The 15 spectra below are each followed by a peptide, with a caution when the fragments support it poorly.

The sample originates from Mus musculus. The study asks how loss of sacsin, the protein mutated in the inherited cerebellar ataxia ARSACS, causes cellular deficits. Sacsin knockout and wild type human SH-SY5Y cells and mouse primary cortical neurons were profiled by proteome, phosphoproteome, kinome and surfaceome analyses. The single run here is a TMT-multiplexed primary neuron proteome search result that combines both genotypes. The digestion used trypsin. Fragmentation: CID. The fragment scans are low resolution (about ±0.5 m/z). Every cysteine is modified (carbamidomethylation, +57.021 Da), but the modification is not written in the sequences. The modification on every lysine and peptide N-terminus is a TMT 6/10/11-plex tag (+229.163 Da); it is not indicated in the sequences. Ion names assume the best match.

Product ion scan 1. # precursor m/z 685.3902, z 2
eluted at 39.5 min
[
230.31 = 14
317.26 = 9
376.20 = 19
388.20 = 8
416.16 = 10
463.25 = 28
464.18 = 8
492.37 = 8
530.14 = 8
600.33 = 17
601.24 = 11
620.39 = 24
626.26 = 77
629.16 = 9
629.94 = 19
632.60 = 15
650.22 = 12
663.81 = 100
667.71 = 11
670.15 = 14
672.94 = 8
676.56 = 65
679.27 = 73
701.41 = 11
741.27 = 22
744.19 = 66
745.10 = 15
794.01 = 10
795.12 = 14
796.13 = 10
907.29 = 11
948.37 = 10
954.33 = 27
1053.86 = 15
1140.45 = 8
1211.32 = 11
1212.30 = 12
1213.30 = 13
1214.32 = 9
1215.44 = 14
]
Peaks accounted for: 376.20 y1 | 388.20 a2 | 416.16 b2 | 463.25 y2 | 464.18 y2 13C | 650.22 b4 | 663.81 y4 | 676.56 precursor-H2O++ | 679.27 a5 | 907.29 b7 | 954.33 y7
Best hit: ADFSGISSK
ID confidence: tentative, 55%
Also possible: ASFDVASSK - doubtful, 15%; anything else - doubtful, 30%
More than one peptide fits the precursor and some of the fragments.

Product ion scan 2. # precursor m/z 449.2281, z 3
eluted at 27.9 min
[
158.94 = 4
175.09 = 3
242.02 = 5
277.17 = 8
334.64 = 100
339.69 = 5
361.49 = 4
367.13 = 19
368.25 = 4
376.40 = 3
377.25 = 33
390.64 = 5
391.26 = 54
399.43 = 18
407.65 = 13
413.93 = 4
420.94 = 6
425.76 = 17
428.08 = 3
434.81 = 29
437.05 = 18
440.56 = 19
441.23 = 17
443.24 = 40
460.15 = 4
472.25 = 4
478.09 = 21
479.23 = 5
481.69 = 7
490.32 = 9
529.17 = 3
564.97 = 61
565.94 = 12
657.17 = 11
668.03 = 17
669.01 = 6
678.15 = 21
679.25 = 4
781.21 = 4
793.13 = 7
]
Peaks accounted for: 158.94 immonium W | 175.09 y1 | 277.17 b2++ | 334.64 b3++ | 339.69 y6++ | 367.13 b1 | 368.25 b1 13C | 391.26 b4++ or y3 | 425.76 b5-H2O++ | 434.81 b5++ | 443.24 precursor-H2O+++ | 478.09 y4 or b6++ | 490.32 y8++ | 564.97 y5 | 565.94 y5 13C | 668.03 b3 | 669.01 b3 13C | 678.15 y6 | 679.25 y6 13C | 781.21 b4 | 793.13 y7
Best hit: HWDISSSER
ID confidence: confident, 99%
Explained intensity: 71%
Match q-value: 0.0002

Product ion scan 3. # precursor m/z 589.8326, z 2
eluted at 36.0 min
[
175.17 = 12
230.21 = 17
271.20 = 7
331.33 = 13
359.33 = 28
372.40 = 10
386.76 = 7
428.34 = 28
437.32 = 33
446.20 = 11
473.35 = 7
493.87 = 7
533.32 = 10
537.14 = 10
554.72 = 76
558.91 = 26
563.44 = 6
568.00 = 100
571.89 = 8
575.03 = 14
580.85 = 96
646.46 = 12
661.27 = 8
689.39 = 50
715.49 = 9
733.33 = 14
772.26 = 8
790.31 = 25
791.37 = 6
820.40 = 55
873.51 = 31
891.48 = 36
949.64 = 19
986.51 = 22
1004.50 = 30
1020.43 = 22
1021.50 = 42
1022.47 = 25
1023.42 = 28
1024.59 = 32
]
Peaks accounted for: 175.17 y1 | 271.20 y2-NH3 | 331.33 a1 | 359.33 b1 | 428.34 b2-H2O | 446.20 b2 | 473.35 y4-NH3 | 533.32 b3 | 580.85 precursor-H2O++ | 646.46 y6 | 689.39 b5 | 715.49 y7-H2O | 733.33 y7 | 772.26 b6-H2O | 790.31 b6 | 791.37 b6 13C | 820.40 y8 | 873.51 b7-H2O | 891.48 b7 | 986.51 b8-H2O | 1004.50 b8
Best hit: ESSGVTTLR
ID confidence: confident, 99%
Explained intensity: 51%
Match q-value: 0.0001

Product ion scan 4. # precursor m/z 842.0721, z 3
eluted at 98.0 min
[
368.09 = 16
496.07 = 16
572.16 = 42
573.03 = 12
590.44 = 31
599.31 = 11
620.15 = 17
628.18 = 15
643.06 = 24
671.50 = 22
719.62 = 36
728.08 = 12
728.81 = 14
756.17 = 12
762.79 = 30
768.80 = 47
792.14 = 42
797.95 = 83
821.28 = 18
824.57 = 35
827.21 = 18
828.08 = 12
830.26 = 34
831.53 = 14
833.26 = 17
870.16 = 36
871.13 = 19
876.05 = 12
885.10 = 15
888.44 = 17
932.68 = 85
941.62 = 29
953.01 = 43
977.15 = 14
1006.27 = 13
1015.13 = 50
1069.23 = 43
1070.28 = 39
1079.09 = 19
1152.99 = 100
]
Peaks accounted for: 368.09 y3 | 496.07 y4 | 572.16 b3 | 573.03 b3 13C | 599.31 b9++ | 628.18 b10++ | 643.06 y5 | 671.50 b11++ | 728.81 b12++ or y13++ | 756.17 y6 or b5 | 870.16 b6 | 871.13 b6 13C | 885.10 b15++ | 941.62 b16++ | 1015.13 b17++ | 1069.23 y9 | 1079.09 b18++ | 1152.99 b19++
Best hit: TLQPSNPTEGSNPDTLFQFSD
ID confidence: fairly confident, 90%
Explained intensity: 43%
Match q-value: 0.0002

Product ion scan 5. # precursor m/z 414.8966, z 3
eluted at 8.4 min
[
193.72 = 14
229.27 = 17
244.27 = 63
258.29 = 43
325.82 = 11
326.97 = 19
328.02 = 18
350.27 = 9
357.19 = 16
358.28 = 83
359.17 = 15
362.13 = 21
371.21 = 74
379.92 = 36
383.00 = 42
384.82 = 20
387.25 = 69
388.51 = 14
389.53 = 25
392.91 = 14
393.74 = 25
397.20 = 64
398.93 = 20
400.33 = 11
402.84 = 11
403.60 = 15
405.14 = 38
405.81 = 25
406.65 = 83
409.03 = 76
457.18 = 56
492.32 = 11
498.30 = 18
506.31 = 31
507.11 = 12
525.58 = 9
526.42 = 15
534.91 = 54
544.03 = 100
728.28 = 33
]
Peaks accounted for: 193.72 b1++ | 229.27 y4++ | 258.29 b2++ | 350.27 b4++ | 358.28 a1 | 384.82 b5-H2O++ | 393.74 b5++ | 409.03 precursor-H2O+++ | 457.18 y4 | 506.31 b7++ | 534.91 b8++ | 544.03 y5 | 728.28 y7
Best hit: REPSSPQGR
ID confidence: confident, 98%
Explained intensity: 42%
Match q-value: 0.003

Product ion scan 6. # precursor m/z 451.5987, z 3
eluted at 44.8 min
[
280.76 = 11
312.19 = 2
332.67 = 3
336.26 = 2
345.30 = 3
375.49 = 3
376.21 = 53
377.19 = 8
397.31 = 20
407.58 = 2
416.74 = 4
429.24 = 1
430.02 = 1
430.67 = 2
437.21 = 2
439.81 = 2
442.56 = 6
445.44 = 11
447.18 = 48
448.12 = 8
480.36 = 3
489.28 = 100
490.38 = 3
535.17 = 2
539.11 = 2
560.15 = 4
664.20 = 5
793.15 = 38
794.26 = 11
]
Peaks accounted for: 280.76 y3++ | 332.67 b4++ | 345.30 y4++ | 376.21 y1 | 377.19 y1 13C | 397.31 b5++ | 447.18 y2 | 448.12 y2 13C | 480.36 b7-H2O++ | 489.28 b7++ | 535.17 b3 | 560.15 y3 | 664.20 b4 | 793.15 b5 | 794.26 b5 13C
Best hit: AYAEELAK
ID confidence: confident, 99%
Explained intensity: 88%
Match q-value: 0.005

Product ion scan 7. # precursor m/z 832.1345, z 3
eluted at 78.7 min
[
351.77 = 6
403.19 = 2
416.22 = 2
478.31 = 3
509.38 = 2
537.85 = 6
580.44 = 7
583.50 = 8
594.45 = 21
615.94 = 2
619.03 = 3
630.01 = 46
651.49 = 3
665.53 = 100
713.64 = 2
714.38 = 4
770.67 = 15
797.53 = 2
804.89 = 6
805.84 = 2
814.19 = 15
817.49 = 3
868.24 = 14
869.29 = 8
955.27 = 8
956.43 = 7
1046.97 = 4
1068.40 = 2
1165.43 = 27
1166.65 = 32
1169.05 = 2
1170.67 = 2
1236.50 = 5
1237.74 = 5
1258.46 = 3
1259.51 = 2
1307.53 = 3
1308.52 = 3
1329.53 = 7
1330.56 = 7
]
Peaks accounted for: 351.77 b2++ | 478.31 y9++ | 537.85 b5++ | 583.50 y11++ | 594.45 b6++ | 630.01 b7++ | 665.53 b8++ | 713.64 b9++ | 770.67 b10++ | 804.89 b11-H2O++ | 814.19 b11++ or b3-NH3 | 868.24 y8 | 869.29 y8 13C | 955.27 y9 | 1068.40 y10 | 1165.43 y11 | 1236.50 y12 | 1258.46 b7 | 1259.51 b7 13C | 1307.53 y13 | 1329.53 b8 | 1330.56 b8 13C
Best hit: KDEWGLAAPISPGPLTPMR
ID confidence: confident, 99%
Explained intensity: 78%
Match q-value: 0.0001

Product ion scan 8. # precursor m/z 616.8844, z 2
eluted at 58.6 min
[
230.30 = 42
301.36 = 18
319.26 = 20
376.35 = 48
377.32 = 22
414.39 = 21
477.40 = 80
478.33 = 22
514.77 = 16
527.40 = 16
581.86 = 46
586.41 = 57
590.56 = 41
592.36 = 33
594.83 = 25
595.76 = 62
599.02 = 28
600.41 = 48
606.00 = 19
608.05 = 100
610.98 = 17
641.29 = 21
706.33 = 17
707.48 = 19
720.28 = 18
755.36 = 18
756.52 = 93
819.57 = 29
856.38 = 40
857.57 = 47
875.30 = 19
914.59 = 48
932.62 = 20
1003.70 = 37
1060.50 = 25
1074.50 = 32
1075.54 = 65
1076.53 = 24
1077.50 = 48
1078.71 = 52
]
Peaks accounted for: 301.36 b1 | 376.35 y1 | 414.39 b2 | 477.40 y2 | 478.33 y2 13C | 527.40 b3 | 592.36 y3 | 608.05 precursor-H2O++ | 706.33 y4 | 756.52 b5 | 819.57 y5 | 857.57 b6 | 932.62 y6
Best hit: AILNDTK
ID confidence: confident, 99%
Explained intensity: 38%
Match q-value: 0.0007

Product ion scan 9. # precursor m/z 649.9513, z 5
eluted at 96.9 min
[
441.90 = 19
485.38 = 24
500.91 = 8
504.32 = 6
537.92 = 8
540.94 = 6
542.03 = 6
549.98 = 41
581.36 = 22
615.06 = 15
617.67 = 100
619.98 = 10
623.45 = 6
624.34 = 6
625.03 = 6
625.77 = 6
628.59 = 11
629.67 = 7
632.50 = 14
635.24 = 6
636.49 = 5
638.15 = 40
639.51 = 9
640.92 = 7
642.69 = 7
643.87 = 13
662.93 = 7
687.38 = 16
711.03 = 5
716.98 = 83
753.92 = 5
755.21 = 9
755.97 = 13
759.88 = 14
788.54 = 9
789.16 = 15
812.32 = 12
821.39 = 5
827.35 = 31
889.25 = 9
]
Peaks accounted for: 441.90 b5++ | 485.38 y7++ | 549.98 b7++ | 581.36 b3 | 643.87 y10++ | 687.38 y11++ | 716.98 y18+++ | 755.97 y12++ | 759.88 b18+++ | 789.16 y20+++ | 812.32 b12++ or y13++ | 827.35 y21+++ | 889.25 y22+++
Best hit: TLHWDTDPSVLQLHSDSDLGRGPIK
ID confidence: fairly confident, 90%
Explained intensity: 49%
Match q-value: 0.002

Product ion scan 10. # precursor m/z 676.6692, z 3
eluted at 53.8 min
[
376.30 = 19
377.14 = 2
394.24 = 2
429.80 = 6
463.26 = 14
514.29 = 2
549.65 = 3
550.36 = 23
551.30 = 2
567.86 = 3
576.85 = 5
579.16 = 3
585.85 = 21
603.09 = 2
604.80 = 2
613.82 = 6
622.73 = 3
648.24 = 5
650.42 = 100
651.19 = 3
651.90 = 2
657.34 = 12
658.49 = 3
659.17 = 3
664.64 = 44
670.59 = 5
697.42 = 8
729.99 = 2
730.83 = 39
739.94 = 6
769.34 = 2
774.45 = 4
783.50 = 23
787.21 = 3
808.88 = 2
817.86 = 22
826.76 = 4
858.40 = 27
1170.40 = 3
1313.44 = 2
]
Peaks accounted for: 376.30 y1 | 377.14 y1 13C | 429.80 b8++ | 463.26 y2 | 550.36 y3 | 551.30 y3 13C | 576.85 y9-H2O++ | 585.85 y9++ | 613.82 b12-H2O++ | 622.73 b12++ | 657.34 b13-H2O++ | 697.42 y4 | 730.83 b14-H2O++ | 739.94 b14++ | 774.45 b15-H2O++ | 783.50 b15++ | 817.86 b16-H2O++ | 858.40 b8
Best hit: EGEGGAGAPDSSSFSSK
ID confidence: confident, 99%
Explained intensity: 54%
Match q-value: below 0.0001

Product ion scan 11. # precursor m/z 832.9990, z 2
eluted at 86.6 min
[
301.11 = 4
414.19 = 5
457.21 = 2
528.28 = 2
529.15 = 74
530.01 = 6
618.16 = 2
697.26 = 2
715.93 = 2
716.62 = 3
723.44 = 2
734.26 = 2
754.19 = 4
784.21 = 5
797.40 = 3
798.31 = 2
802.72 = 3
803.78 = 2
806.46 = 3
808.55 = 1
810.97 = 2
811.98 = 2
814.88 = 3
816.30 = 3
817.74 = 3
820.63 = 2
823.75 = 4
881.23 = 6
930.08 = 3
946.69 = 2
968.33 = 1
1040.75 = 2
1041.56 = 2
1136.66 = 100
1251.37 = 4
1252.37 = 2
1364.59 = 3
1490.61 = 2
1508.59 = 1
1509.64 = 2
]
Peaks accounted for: 301.11 b1 | 414.19 b2 | 529.15 b3 | 530.01 b3 13C | 697.26 b5 | 823.75 precursor-H2O++ | 1136.66 y12 | 1251.37 y13 | 1252.37 y13 13C | 1364.59 y14
Best hit: ALDPASPLGLALAAR
ID confidence: confident, 99%
Explained intensity: 74%
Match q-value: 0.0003

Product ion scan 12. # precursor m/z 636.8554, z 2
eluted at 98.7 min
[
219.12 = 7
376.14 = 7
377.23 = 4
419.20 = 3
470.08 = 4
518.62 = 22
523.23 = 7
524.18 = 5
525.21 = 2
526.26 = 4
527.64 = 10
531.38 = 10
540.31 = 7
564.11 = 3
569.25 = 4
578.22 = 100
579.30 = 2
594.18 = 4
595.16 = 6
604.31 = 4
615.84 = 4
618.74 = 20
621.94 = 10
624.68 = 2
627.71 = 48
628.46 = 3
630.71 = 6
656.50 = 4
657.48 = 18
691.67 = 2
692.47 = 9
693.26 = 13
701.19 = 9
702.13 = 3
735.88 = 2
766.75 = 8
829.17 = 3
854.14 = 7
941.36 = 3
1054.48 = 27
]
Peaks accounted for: 219.12 y2 | 419.20 y4 | 594.18 b3 | 627.71 precursor-H2O++ | 941.36 b6 | 1054.48 b7
Best hit: YNSFISLTV
ID confidence: confident, 98%
Explained intensity: 22%
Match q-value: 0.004

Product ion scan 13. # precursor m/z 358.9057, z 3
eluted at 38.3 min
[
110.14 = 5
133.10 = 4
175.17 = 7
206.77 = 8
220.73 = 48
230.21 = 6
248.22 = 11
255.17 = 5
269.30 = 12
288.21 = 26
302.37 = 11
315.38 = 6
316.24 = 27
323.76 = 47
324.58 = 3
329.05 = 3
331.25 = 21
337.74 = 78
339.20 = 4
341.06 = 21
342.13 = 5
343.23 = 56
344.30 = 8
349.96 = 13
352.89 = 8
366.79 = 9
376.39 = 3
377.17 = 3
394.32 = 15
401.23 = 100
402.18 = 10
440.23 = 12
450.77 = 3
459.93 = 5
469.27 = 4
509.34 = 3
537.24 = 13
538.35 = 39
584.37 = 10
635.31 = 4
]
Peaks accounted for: 110.14 immonium H | 175.17 y1 | 220.73 b2++ | 288.21 y2 | 337.74 b4++ | 343.23 b1 | 352.89 precursor-H2O+++ | 366.79 y6++ | 394.32 b5++ | 401.23 y3 | 402.18 y3 13C | 440.23 b2 | 450.77 b6++ | 509.34 a3 | 537.24 b3 | 538.35 y4 | 635.31 y5
Best hit: IPPHLLR
ID confidence: fairly confident, 85%
Also possible: LPPHIIR - doubtful, 15%
The sequence fits with Ile and with Leu.
Explained intensity: 65%
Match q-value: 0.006

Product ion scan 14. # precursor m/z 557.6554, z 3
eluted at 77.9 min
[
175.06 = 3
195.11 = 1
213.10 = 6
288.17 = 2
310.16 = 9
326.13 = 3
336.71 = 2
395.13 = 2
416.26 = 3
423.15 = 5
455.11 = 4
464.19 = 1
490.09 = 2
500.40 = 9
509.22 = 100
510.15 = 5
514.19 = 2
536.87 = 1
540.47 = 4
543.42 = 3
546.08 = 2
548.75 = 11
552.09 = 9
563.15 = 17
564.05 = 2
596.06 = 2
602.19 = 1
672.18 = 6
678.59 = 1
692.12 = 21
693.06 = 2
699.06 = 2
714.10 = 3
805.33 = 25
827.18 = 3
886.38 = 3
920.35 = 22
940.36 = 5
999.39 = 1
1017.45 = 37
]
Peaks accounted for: 175.06 y1 | 288.17 y5++ | 336.71 y6++ | 500.40 b7++ | 543.42 a3 | 548.75 b8++ | 672.18 y6 | 886.38 b6
Best hit: VLEVTDLPEGITR
ID confidence: fairly confident, 90%
Explained intensity: 11%
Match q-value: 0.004

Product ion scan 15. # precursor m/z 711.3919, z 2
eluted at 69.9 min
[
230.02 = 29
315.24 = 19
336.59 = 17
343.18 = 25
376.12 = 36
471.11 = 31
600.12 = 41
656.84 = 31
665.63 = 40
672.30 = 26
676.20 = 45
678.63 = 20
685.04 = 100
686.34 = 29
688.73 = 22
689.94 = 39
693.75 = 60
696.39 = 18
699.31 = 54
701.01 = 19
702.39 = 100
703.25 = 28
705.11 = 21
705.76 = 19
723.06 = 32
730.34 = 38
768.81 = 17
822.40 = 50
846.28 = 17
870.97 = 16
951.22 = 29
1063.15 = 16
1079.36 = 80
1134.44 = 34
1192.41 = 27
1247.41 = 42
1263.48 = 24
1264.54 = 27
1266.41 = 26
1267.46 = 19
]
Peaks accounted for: 315.24 a1 | 343.18 b1 | 471.11 b2 | 600.12 b3 | 699.31 b4 | 702.39 precursor-H2O++ | 723.06 y6 | 822.40 y7 | 846.28 b5 | 951.22 y8 | 1063.15 b7 | 1079.36 y9 | 1134.44 b8 | 1247.41 b9
Best hit: LQEVFGCAIR
ID confidence: confident, 99%
Explained intensity: 42%
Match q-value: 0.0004